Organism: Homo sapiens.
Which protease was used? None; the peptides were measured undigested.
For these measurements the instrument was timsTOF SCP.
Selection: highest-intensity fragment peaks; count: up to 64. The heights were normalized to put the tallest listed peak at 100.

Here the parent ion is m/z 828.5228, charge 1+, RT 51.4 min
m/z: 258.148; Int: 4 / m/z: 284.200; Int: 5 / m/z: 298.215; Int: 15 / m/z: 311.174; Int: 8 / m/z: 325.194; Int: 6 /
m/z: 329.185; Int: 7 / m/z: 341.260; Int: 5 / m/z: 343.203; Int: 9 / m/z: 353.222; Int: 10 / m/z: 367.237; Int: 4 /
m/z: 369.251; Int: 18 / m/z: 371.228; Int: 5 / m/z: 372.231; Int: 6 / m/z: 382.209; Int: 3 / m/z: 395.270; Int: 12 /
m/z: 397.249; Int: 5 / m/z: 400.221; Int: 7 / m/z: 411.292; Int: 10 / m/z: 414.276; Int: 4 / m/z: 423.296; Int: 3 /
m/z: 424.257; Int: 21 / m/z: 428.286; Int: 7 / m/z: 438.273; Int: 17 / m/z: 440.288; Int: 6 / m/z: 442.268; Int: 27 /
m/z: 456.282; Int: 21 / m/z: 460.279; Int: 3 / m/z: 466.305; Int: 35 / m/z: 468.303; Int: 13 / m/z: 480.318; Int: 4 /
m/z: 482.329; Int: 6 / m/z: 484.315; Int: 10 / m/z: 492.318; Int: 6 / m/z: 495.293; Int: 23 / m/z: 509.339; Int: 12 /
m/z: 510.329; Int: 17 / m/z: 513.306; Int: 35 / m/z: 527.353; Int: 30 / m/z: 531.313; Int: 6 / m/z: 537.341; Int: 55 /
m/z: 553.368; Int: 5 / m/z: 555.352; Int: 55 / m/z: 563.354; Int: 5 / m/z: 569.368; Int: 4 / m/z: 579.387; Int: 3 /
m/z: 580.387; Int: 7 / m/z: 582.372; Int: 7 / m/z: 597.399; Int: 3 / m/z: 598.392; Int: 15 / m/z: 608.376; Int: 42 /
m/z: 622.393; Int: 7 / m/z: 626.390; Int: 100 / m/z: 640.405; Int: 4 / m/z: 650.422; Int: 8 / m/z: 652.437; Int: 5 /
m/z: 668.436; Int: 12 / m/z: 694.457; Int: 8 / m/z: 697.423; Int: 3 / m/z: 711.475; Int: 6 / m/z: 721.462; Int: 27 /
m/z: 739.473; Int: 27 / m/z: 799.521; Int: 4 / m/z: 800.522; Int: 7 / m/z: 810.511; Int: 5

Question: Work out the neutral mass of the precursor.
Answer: The m/z less the proton mass (1.00728), all multiplied by 1, is 827.516 Da.

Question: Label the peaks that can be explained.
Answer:
- y5, 460.279
- y6 +A, 531.313
- b3 +LLA, 298.215
- b4 +A, 369.251
- b5 +S, 456.282
- b6 +V, 555.352
- b7 +A, 626.390
- b8 +L, 739.473
- y5-H2O, 442.268
- y6-H2O, 513.306
- y8-H2O, 697.423
- b5-H2O, 438.273
- b6-H2O, 537.341
- b7-H2O, 608.376
- b8-H2O, 721.462
- a4, 341.260
- a5, 428.286
- a6, 527.353
- a7, 598.392
- a8, 711.475
- p-H2O, 810.511
- int. ASV, 258.148
- int. VAL, 284.200
- int. AASV, 329.185
- int. LAAS, 343.203
- int. SVAL, 371.228

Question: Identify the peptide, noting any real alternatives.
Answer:
* LLAASVALA - 85%
* LALASGLLA - 15%
Different peptides fit this precursor.

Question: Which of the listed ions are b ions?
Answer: b3, b4, b5, b6, b7 and b8.

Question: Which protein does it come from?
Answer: Neuronal pentraxin-2 (NPTX2, P47972), residues 4 to 12.